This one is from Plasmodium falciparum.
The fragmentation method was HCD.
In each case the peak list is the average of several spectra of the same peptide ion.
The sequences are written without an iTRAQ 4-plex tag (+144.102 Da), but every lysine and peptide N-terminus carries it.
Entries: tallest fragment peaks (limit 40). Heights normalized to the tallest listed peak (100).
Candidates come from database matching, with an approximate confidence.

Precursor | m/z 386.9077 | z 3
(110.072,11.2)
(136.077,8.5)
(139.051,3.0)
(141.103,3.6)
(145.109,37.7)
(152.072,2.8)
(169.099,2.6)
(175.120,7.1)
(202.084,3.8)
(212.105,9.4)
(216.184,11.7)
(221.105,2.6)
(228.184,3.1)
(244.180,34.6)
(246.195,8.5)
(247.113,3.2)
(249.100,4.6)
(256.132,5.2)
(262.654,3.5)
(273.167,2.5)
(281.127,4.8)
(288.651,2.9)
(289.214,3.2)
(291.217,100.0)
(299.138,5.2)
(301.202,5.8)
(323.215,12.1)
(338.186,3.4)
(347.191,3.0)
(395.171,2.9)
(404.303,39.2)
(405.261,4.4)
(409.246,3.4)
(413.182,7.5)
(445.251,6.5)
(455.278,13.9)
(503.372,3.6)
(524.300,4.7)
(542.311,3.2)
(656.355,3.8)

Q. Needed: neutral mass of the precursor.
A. The neutral mass is 1157.701 Da, from (m/z − 1.00728) × 3.

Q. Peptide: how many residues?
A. The peptide is 8 residues long.

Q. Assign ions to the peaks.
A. y1 +K at 291.217 | y2 +I at 404.303 | y3 +V at 503.372 | b1 +V at 244.180 | b3 +PN at 455.278 | b4 +S at 542.311 | b5 +N at 656.355 | b4-H2O at 524.300 | a1 at 216.184 | internal NS at 202.084 | internal PN at 212.105 | internal PNS-H2O at 281.127 | internal PNS at 299.138 | internal PNSN at 413.182 | cleaved tag at 145.109

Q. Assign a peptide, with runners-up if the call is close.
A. VPNSNVIK
ID confidence: 99%

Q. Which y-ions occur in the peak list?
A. y1, y2 and y3.

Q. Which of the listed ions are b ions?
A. b1, b3, b4 and b5.